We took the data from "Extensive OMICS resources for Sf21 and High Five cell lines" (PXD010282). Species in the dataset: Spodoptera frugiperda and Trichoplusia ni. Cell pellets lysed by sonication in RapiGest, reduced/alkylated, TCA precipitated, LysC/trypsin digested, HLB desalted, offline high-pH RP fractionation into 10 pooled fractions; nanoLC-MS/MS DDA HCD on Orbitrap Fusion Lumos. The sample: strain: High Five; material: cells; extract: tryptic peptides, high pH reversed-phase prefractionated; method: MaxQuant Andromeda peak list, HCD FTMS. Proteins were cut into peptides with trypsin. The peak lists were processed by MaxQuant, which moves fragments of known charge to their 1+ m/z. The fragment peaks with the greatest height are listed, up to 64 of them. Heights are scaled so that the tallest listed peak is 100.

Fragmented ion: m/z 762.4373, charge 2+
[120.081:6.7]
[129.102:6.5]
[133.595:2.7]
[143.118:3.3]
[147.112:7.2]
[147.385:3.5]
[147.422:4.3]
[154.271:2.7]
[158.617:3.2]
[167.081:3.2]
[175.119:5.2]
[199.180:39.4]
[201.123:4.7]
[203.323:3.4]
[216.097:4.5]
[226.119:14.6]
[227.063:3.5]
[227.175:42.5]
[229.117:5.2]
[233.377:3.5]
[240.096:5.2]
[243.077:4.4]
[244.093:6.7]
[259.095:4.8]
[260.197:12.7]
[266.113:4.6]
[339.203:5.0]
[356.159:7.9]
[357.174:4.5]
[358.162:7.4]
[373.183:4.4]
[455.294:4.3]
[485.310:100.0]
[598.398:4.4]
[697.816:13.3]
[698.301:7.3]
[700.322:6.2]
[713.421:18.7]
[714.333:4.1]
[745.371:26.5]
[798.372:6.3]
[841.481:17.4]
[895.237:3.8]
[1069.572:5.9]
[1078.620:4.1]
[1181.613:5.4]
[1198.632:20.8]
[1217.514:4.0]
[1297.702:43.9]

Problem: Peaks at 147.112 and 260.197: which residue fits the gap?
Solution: They sit 113.085 apart, and that matches leucine or isoleucine (L/I) (residue mass 113.084).

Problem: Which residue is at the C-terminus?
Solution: Lysine, symbol K.

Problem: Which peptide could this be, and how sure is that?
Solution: IIVEEVNEIPQIK, 0.99

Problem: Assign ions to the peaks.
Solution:
129.102 y1-H2O
147.112 y1
199.180 a2
201.123 int. VE-CO
216.097 int. NE-CO
226.119 int. PQ
227.175 b2
229.117 int. VE
244.093 int. NE
259.095 int. EE
260.197 y2
339.203 int. IPQ
358.162 int. VEE
455.294 b4
485.310 y4
598.398 y5
841.481 y7
1181.613 y10-NH3
1198.632 y10
1297.702 y11

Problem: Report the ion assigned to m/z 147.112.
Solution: The annotation at m/z 147.112 is y1, which stands for the last residue (K), charge 1+.

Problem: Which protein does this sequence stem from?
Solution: Enhancer of polycomb-like protein (LOC113504304, A0A7E5WPU8, Trichoplusia ni), residues 829 to 841.